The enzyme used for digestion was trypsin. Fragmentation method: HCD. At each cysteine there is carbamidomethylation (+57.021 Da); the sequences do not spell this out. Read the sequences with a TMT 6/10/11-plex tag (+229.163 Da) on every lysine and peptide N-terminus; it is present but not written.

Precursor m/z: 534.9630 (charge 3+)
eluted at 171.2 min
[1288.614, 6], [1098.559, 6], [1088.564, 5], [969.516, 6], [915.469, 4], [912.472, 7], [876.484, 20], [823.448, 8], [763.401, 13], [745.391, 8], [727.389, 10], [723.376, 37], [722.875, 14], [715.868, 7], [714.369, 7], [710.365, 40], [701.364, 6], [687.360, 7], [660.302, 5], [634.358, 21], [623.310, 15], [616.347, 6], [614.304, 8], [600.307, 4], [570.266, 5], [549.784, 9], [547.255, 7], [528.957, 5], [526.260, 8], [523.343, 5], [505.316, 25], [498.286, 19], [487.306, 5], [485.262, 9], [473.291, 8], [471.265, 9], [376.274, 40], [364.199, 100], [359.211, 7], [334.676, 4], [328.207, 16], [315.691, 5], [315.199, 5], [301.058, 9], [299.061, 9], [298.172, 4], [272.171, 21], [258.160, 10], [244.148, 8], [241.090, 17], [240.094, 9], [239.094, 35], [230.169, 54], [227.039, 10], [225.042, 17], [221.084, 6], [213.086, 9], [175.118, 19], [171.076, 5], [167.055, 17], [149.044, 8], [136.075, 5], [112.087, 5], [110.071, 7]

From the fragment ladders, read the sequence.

The precursor is at m/z 534.9630, its charge is 3+, and its neutral mass is 1601.867 Da.

The y ions, taken from the C-terminus, build up from water plus a proton (19.018):
y1 376.274: +357.256 = K(+229.16)
y2 505.316: +129.042 = E
y3 634.358: +129.042 = E
y4 763.401: +129.043 = E
y5 876.484: +113.083 = L/I
y7 1088.564: +212.080 = a gap that fits D + P (order open)
From the last y ion up to MH+: 514.31 = a gap that fits E + R, or V + W, after taking off the terminal +229.16 (order open)

b ladder, starting at 1.007 for a proton, read from the N-terminus:
b1 359.211: +358.204 = E with the terminal +229.16
b(n) 727.389: +368.178 = a stretch of undetermined residues
b(n) 969.516: +242.127 = a gap that fits E + L/I (order open)
b(n) 1098.559: +129.043 = E
MH+ minus water minus the last b ion: 486.30 = a gap that fits E + K(+229.16) (order open)

b 359.211 plus y 1088.564 differs from the neutral mass plus two protons by 156.11 = R

These singly charged ions give only part of the sequence: ER<gap 212.080>LEEEK. L = Leu or Ile.

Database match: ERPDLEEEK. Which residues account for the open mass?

The gap of 212.080 is PD, calculated 212.080.
The peptide's calculated mass is 1601.867 Da.

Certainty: 99%
Annotation:
m/z 376.274: y1
m/z 505.316: y2
m/z 634.358: y3
m/z 763.401: y4
m/z 876.484: y5
m/z 1088.564: y7
m/z 359.211: b1
m/z 258.160: b2^2
m/z 727.389: b4
m/z 364.199: b4^2
m/z 969.516: b6
m/z 485.262: b6^2
m/z 1098.559: b7
m/z 549.784: b7^2
m/z 614.304: b8^2
m/z 487.306: y2-H2O
m/z 616.347: y3-H2O
m/z 745.391: y4-H2O
m/z 498.286: b2-NH3
m/z 298.172: b3-NH3^2
m/z 710.365: b4-NH3
m/z 823.448: b5-NH3
m/z 528.957: p-H2O^3
m/z 213.086: internal-PD
m/z 112.087: imm(R-NH3)
m/z 230.169: tag ion